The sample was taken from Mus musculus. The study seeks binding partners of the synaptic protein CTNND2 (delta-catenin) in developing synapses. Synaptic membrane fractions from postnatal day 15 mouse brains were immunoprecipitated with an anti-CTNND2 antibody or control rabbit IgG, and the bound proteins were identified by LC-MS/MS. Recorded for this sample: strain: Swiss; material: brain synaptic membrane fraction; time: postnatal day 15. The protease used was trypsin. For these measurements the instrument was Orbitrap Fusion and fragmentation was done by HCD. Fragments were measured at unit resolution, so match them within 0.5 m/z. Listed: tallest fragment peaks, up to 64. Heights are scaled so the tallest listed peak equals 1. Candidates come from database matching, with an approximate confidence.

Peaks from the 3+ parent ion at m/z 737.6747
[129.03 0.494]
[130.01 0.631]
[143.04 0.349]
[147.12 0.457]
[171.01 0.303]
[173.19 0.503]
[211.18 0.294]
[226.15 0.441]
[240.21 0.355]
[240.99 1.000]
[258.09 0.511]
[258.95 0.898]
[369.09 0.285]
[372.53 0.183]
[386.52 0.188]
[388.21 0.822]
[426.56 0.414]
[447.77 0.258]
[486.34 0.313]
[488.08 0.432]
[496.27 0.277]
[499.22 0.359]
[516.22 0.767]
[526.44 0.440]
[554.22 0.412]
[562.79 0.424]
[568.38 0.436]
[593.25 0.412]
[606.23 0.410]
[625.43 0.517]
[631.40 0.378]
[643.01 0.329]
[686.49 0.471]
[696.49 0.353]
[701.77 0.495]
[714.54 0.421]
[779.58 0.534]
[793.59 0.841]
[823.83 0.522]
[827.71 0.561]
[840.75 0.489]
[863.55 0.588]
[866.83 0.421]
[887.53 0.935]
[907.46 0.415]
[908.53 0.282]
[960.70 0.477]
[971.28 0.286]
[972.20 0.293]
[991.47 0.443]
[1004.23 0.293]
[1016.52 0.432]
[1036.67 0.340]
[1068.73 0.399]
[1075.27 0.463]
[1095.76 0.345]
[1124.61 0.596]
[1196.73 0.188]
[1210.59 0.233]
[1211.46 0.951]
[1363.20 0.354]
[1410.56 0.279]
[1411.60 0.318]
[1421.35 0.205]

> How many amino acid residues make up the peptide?
Its length is 18 residues.

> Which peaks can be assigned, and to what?
y1 +K at 147.12, y3 +LQ at 388.21, y5 +DQ at 631.40, y7 +EF at 907.46, y8 +E at 1036.67, y10 +SS at 1210.59, y10++ at 606.23, y12 +SL at 1410.56, b1 +[Acetyl]-S at 130.01, y1-H2O at 129.03, y4 or b4 at 516.22, y7 isotope at 908.53

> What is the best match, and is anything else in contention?
[Acetyl]-SEEQWVSLSSEEFDQLQK (99%)